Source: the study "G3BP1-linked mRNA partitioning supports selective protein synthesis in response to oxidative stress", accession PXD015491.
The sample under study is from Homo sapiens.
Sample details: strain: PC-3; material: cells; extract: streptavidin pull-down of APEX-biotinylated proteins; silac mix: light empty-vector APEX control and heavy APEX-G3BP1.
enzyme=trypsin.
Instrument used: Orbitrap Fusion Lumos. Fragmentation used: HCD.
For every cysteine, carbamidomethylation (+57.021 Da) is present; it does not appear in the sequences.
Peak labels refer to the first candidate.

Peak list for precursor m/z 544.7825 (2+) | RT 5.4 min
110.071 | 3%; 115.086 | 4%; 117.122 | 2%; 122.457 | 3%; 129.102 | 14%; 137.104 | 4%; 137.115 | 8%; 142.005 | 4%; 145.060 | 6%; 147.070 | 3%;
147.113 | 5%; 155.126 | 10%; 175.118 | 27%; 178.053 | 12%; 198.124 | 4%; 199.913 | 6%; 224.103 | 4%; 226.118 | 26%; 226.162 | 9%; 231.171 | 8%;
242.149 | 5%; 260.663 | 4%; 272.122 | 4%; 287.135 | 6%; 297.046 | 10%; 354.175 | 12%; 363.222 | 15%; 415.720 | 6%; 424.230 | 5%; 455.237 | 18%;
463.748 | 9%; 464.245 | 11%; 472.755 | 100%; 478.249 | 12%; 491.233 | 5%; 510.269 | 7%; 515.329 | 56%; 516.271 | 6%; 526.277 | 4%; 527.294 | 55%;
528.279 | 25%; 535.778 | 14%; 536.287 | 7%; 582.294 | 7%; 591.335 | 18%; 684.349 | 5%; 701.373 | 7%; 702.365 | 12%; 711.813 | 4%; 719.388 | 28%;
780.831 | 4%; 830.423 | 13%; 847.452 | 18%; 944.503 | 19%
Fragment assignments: 110.071 imm(H); 137.115 y1-H2O; 145.060 b2; 155.126 y1; 198.124 int. PQ-CO; 224.103 b3-H2O; 226.118 int. PQ; 226.162 y2; 242.149 int. QI; 354.175 int. PQQ; 363.222 y3; 415.720 y7-NH3^2+; 424.230 y7^2+; 463.748 y8-H2O^2+; 464.245 y8-NH3^2+; 472.755 y8^2+; 478.249 y4; 516.271 y9^2+; 535.778 p-H2O^2+; 591.335 y5; 701.373 y6-H2O; 702.365 y6-NH3; 719.388 y6; 830.423 y7-NH3; 847.452 y7; 944.503 y8
Likeliest peptide: GSPQQIDHAK[+8.0142]
Probability: 99%
PTMs: a heavy SILAC label on K10
Molecular formula: C39[13C]6H73N13[15N]2O16
Calculated mass: 1087.5502 Da
Explained intensity: 55%
Bond coverage: 9 of 9
Source protein: Far upstream element-binding protein 2 (KHSRP, Q92945)
Organism: Homo sapiens
Stretches of unproven order: none